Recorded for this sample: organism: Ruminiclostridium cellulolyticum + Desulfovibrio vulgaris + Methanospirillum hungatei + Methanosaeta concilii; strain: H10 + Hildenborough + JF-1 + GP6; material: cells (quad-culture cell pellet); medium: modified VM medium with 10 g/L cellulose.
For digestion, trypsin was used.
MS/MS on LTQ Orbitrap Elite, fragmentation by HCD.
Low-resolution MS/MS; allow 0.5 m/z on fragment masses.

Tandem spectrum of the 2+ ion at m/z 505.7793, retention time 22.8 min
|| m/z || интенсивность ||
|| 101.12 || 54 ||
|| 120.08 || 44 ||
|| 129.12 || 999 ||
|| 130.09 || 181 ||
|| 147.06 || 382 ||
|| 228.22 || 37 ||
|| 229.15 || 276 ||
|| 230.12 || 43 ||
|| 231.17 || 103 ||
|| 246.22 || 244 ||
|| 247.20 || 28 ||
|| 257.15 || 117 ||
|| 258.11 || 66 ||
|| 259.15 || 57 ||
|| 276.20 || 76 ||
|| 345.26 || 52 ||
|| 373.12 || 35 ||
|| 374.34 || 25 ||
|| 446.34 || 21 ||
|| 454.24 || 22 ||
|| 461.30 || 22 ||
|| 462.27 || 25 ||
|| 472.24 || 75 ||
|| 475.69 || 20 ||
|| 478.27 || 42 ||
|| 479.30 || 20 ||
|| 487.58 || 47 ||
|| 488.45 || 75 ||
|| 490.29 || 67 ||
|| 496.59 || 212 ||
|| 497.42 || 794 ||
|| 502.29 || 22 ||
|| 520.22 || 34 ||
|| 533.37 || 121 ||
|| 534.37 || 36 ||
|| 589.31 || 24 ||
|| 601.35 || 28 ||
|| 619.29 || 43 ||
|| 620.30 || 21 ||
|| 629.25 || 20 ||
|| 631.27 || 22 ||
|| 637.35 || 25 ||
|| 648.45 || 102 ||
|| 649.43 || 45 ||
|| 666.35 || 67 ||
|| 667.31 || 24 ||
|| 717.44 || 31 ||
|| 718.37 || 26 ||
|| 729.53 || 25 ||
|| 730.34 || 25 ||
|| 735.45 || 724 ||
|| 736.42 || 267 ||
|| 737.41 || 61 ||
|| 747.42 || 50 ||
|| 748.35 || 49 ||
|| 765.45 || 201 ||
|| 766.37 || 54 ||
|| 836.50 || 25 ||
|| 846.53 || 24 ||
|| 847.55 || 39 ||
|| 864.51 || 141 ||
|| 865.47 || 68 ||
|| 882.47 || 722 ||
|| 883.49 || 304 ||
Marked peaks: 147.06 is y1 | 246.22 is y2 | 446.34 is y4 | 533.37 is y5 | 648.45 is y6 | 735.45 is y7 | 882.47 is y8 | 276.20 is b2 | 478.27 is b4 | 666.35 is b6 | 765.45 is b7 | 864.51 is b8 | 129.12 is y1-18 | 228.22 is y2-18 | 229.15 is y2-17 | 717.44 is y7-18 | 461.30 is b4-17 | 747.42 is b7-18 | 846.53 is b8-18 | 847.55 is b8-17 | 101.12 is a1 | 836.50 is a8 | 496.59 is p-18^2 | 120.08 is immonium F | 534.37 is y5+i | 667.31 is b6+i | 736.42 is y7+i | 766.37 is b7+i | 883.49 is y8+i
Shortlist:
1. KFSDSTVVK | 99%
Modifications: none
Precursor mass error: -0.4 ppm
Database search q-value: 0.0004
Stretches of unproven order: none